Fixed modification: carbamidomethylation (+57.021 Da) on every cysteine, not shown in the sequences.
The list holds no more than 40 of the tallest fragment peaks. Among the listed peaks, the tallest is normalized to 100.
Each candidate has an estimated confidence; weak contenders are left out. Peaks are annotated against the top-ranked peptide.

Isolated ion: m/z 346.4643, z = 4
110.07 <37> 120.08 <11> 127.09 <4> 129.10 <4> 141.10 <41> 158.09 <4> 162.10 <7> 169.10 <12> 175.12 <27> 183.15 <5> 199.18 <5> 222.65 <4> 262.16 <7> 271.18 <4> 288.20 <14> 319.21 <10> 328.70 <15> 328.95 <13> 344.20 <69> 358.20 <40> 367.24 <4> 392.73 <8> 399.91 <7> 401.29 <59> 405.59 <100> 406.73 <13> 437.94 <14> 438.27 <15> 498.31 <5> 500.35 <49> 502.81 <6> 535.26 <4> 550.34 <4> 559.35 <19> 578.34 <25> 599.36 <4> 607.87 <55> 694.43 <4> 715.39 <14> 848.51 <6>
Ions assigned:
y(1) 175.12
y(2) 288.20
y(3) 401.29
y(4) 500.35
y(5)++ 319.21
y(6) 694.43
y(8) 848.51
y(9)++ 502.81
y(10)++ 559.35
y(11)++ 607.87
y(11)+++ 405.59
y(12)+++ 437.94
y(12)++++ 328.70
b(2) 169.10
y(1)-NH3 158.09
y(2)-NH3 271.18
y(11)-NH3++ 599.36
a(2) 141.10
int PLR 367.24
int PLRGPG 578.34
immonium H 110.07
y(12)++++ isotope 328.95
y(12)+++ isotope 438.27
Peptide: APPLRGPGHVLLR, 99%
Elemental formula: C63H107N21O14 | Calculated mass: 1381.8306 Da | Precursor mass error: -1.8 ppm | Source protein: Protein mono-ADP-ribosyltransferase PARP10 (PARP10, Q53GL7) | Position in protein: 962-974

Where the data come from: Sample from Homo sapiens. Sample details: extract: whole proteome; method: triplex SILAC (light/medium/heavy), basic reversed-phase fractionation, Q Exactive; silac mix: light lenalidomide 1 uM, medium lenalidomide 10 uM, heavy DMSO; fraction: 14. Cleavage enzyme: trypsin. Ions fragmented via HCD.